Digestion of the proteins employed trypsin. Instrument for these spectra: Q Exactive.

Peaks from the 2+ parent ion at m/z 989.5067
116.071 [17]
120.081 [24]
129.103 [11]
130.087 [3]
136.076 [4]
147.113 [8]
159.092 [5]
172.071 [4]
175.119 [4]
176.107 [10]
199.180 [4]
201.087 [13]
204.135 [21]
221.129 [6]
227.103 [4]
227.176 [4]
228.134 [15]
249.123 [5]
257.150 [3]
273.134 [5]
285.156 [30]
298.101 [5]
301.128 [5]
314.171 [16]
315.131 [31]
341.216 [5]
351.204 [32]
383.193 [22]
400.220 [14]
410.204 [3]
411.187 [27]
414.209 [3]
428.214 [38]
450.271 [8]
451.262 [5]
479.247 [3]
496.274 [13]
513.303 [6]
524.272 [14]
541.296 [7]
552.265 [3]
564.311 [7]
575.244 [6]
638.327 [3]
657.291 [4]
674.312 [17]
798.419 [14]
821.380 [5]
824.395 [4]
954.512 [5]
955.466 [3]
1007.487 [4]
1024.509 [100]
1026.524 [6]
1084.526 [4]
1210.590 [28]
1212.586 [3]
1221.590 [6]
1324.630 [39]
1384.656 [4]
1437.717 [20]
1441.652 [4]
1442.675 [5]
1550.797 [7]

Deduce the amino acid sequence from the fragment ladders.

The neutral mass calculated from the precursor m/z 989.5067 and charge 2+ is 1976.999 Da.

Beginning at water plus a proton (19.018), read the y ions from the C-terminus:
y1 147.113: +128.095 = K
y2 204.135: +57.022 = G
y3 351.204: +147.069 = F
y4 450.271: +99.067 = V
y5 564.311: +114.040 = N
y7 798.419: +234.108 = a gap that may be A + Y, or F + S, or H + P (this step gives no order)
y9 1024.509: +226.090 = a gap that may be E + P (this step gives no order)
y10 1210.590: +186.081 = W
y11 1324.630: +114.040 = N
y12 1437.717: +113.087 = L/I
y13 1550.797: +113.080 = L/I
Spacing between the final y ion and MH+: 427.21 = a gap that this step does not resolve

b fragments, read from the N-terminus, starting with one proton (1.007):
b2 228.134: +227.127 = a gap that may be A + R, or L/I + N, or Q + V (this step gives no order)
b3 285.156: +57.022 = G
b4 428.214: +143.058 = E(+14.02)
b5 541.296: +113.082 = L/I
b ion 954.512: +413.216 = a gap that this step does not resolve

Partial sequence: [227.127]GE(me)LLNW[226.090][234.108]NVFGK. Any L could be I.

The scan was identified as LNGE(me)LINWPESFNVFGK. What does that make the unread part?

Gap 227.127 -> LN (227.127)
Gap 226.090 -> PE (226.095)
Gap 234.108 -> SF (234.100)
The peptide's calculated mass is 1977.000 Da.

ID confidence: 90%
Fragment annotation: 1024.509 -> y9 | 1324.630 -> y11 | 428.214 -> b4 | 351.204 -> y3 | 315.131 -> internal NGE(me) | 285.156 -> b3 | 1210.590 -> y10 | 411.187 -> b4-NH3 | 120.081 -> Imm-F | 204.135 -> y2 | 1437.717 -> y12 | 674.312 -> internal PESFNV | 314.171 -> internal GE(me)L | 228.134 -> b2 | 524.272 -> b5-NH3 | 400.220 -> a4 | 798.419 -> y7 | 201.087 -> internal GE(me) | 129.103 -> y1-H2O | 450.271 -> y4 | 147.113 -> y1 | 541.296 -> b5 | 564.311 -> y5 | 1550.797 -> y13 | 575.244 -> internal PESFN | 513.303 -> a5 | 341.216 -> internal LIN | 301.128 -> internal NW | 273.134 -> internal NW-CO | 159.092 -> Imm-W | 954.512 -> b8 | 199.180 -> internal LI-CO | 172.071 -> internal NG | 227.103 -> internal PE | 227.176 -> internal LI | 1007.487 -> y9-NH3 | 257.150 -> internal E(me)L | 130.087 -> y1-NH3 | 410.204 -> b4-H2O